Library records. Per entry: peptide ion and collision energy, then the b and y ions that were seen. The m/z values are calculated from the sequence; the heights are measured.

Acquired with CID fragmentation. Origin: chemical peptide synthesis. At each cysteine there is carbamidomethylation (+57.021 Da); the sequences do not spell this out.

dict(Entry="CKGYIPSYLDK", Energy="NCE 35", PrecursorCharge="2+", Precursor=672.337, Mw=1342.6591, x=[262.140, 289.133, 313.163, 346.154, 360.181, 375.224, 403.697, 418.232, 485.229, 509.218, 528.274, 538.287, 592.322, 622.302, 625.319, 719.354, 722.372, 806.387, 835.456, 969.450, 998.519, 1055.541, 1082.534, 1197.561], ab=[4, 11, 1, 5, 1, 4, 1, 1, 1, 11, 1, 3, 8, 46, 4, 1, 96, 3, 34, 6, 15, 100, 7, 12], label=["y2", "b2", "y5++", "b3", "b6++", "y3", "b7++", "y7++", "b8++", "b4", "y9++", "y4", "y10++", "b5", "y5", "b6", "y6", "b7", "y7", "b8", "y8", "y9", "b9", "b10"])

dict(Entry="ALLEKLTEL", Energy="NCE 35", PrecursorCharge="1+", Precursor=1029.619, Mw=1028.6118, x=[298.213, 362.192, 427.255, 475.276, 555.350, 603.371, 668.434, 732.414, 769.482, 845.498, 898.524, 958.582], ab=[1, 1, 8, 1, 8, 8, 34, 5, 35, 6, 100, 1], label=["b3", "y3", "b4", "y4", "b5", "y5", "b6", "y6", "b7", "y7", "b8", "y8"])

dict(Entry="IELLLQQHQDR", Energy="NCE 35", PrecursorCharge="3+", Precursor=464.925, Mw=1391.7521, x=[175.119, 209.606, 243.134, 278.135, 290.146, 342.165, 356.218, 406.194, 418.204, 469.302, 488.285, 552.314, 555.263, 582.386, 609.828, 640.341, 683.322, 710.445, 811.381, 838.503, 924.465], ab=[4, 1, 88, 1, 2, 2, 20, 8, 5, 2, 1, 1, 6, 3, 3, 100, 11, 1, 2, 1, 1], label=["y1", "y3++", "b2", "y4++", "y2", "y5++", "b3", "y6++", "y3", "b4", "b8++", "b9++", "y4", "b5", "b10++", "y10++", "y5", "b6", "y6", "b7", "y7"])

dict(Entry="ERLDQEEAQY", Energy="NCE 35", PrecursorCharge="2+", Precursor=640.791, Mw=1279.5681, x=[182.081, 286.151, 310.140, 381.177, 386.185, 399.235, 450.707, 486.225, 510.219, 514.262, 550.254, 767.321, 771.363, 882.348, 900.406, 971.443, 995.432, 1099.501, 1151.533], ab=[1, 2, 8, 7, 1, 1, 6, 22, 4, 6, 100, 2, 9, 11, 27, 27, 4, 13, 1], label=["y1", "b2", "y2", "y3", "b6++", "b3", "b7++", "b8++", "y4", "b4", "b9++", "y6", "b6", "y7", "b7", "b8", "y8", "b9", "y9"])

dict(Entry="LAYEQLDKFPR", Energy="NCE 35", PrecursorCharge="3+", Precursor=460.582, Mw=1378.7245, x=[175.119, 185.128, 210.124, 272.172, 274.171, 331.685, 348.192, 388.227, 419.240, 452.256, 477.234, 516.777, 547.335, 554.787, 598.309, 603.314, 605.293, 633.828, 662.362, 718.377, 775.446, 833.404, 903.505, 961.499, 1108.567], ab=[1, 6, 1, 1, 1, 1, 1, 1, 1, 1, 1, 5, 1, 1, 100, 1, 1, 14, 1, 1, 1, 1, 1, 1, 1], label=["y1", "b2", "y3++", "y2", "y4++", "y5++", "b3", "y6++", "y3", "y7++", "b4", "y8++", "y4", "b9++", "y9++", "b10++", "b5", "y10++", "y5", "b6", "y6", "b7", "y7", "b8", "b9"])

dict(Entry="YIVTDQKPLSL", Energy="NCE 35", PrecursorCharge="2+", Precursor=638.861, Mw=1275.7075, x=[219.134, 277.155, 279.186, 332.218, 343.216, 376.223, 400.729, 424.729, 429.271, 451.253, 473.256, 477.271, 500.787, 529.798, 557.329, 557.366, 573.314, 592.298, 685.424, 720.356, 800.451, 848.451, 901.499, 945.504, 1000.567, 1058.588, 1113.651, 1145.620], ab=[9, 63, 1, 1, 1, 25, 1, 1, 26, 1, 3, 12, 33, 2, 25, 25, 17, 19, 30, 21, 35, 21, 88, 1, 100, 20, 1, 3], label=["y2", "b2", "y5++", "y3", "y6++", "b3", "y7++", "b7++", "y4", "y8++", "b8++", "b4", "y9++", "b9++", "y10++", "y5", "b10++", "b5", "y6", "b6", "y7", "b7", "y8", "b8", "y9", "b9", "y10", "b10"])

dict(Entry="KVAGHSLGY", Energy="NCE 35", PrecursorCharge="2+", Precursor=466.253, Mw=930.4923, x=[182.081, 228.171, 239.103, 247.148, 288.642, 290.664, 299.208, 347.206, 352.187, 352.672, 356.229, 375.716, 402.206, 439.219, 493.288, 576.278, 580.320, 633.299, 693.404, 704.336, 750.426, 803.405], ab=[32, 11, 62, 4, 1, 11, 10, 50, 20, 20, 7, 69, 2, 21, 52, 13, 26, 27, 66, 100, 25, 77], label=["y1", "b2", "y2", "b5++", "y5++", "b6++", "b3", "b7++", "y3", "y7++", "b4", "b8++", "y8++", "y4", "b5", "y5", "b6", "y6", "b7", "y7", "b8", "y8"])

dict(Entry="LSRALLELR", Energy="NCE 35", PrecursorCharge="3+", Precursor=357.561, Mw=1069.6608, x=[144.605, 175.119, 179.116, 201.123, 209.126, 265.668, 271.176, 288.203, 322.211, 327.719, 357.729, 392.240, 417.246, 428.262, 435.780, 448.782, 479.296, 530.330, 541.346, 643.414, 654.430, 714.451, 783.472], ab=[1, 5, 1, 3, 2, 33, 19, 37, 3, 35, 1, 18, 100, 14, 19, 1, 86, 40, 51, 1, 6, 1, 1], label=["y2++", "y1", "b3++", "b2", "y3++", "y4++", "b5++", "y2", "y5++", "b6++", "y6++", "b7++", "y3", "b4", "y7++", "b8++", "y8++", "y4", "b5", "y5", "b6", "y6", "b7"])

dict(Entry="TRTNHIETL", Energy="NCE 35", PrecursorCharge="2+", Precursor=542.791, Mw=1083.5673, x=[233.150, 237.127, 258.156, 305.656, 359.204, 362.192, 362.198, 363.693, 414.217, 426.720, 473.247, 475.276, 477.244, 492.267, 610.306, 612.335, 723.390, 726.378, 827.426, 852.432, 953.480], ab=[12, 1, 1, 12, 1, 23, 23, 1, 1, 100, 5, 2, 75, 1, 34, 3, 44, 1, 2, 21, 1], label=["y2", "b4++", "b2", "b5++", "b3", "y3", "b6++", "y6++", "y7++", "b7++", "b4", "y4", "b8++", "y8++", "b5", "y5", "b6", "y6", "y7", "b7", "b8"])

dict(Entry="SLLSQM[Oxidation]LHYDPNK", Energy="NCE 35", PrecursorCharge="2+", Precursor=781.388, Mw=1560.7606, x=[261.156, 314.207, 358.208, 387.182, 401.239, 473.235, 517.242, 529.298, 545.273, 581.271, 624.788, 636.299, 651.313, 676.333, 681.330, 708.335, 737.872, 773.358, 789.417, 886.442, 926.476, 1033.477, 1089.540, 1161.536, 1204.567, 1248.568, 1301.620, 1415.662], ab=[3, 2, 57, 1, 2, 11, 1, 2, 1, 3, 13, 20, 3, 5, 24, 5, 5, 34, 2, 8, 17, 8, 17, 4, 100, 9, 2, 7], label=["y2", "b3", "y3", "y6++", "b4", "y4", "y8++", "b5", "b9++", "y9++", "y10++", "y5", "b11++", "b6", "y11++", "b12++", "y12++", "y6", "b7", "y7", "b8", "y8", "b9", "y9", "b10", "y10", "b11", "b12"])

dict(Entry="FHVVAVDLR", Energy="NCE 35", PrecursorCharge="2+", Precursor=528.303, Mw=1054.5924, x=[175.119, 242.139, 285.135, 287.171, 288.203, 327.192, 384.203, 386.240, 403.230, 441.248, 454.769, 483.271, 502.298, 554.309, 573.336, 653.377, 672.404, 768.404, 771.472, 881.488, 908.531], ab=[4, 5, 57, 11, 78, 1, 44, 1, 5, 2, 20, 14, 11, 10, 20, 7, 59, 100, 82, 3, 9], label=["y1", "b4++", "b2", "y5++", "y2", "b6++", "b3", "y7++", "y3", "b8++", "y8++", "b4", "y4", "b5", "y5", "b6", "y6", "b7", "y7", "b8", "y8"])

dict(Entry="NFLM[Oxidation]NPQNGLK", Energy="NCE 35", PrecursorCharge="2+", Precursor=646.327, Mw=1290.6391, x=[260.197, 262.119, 280.164, 317.218, 375.203, 385.711, 431.261, 459.229, 515.771, 522.238, 559.320, 589.305, 636.281, 656.373, 733.334, 770.416, 861.392, 917.451, 975.435, 1030.535, 1032.457, 1145.541, 1177.603], ab=[2, 19, 1, 14, 49, 1, 16, 5, 71, 40, 7, 25, 25, 77, 3, 100, 7, 99, 10, 68, 4, 19, 1], label=["y2", "b2", "y5++", "y3", "b3", "y7++", "y4", "y8++", "y9++", "b4", "y5", "y10++", "b5", "y6", "b6", "y7", "b7", "y8", "b8", "y9", "b9", "b10", "y10"])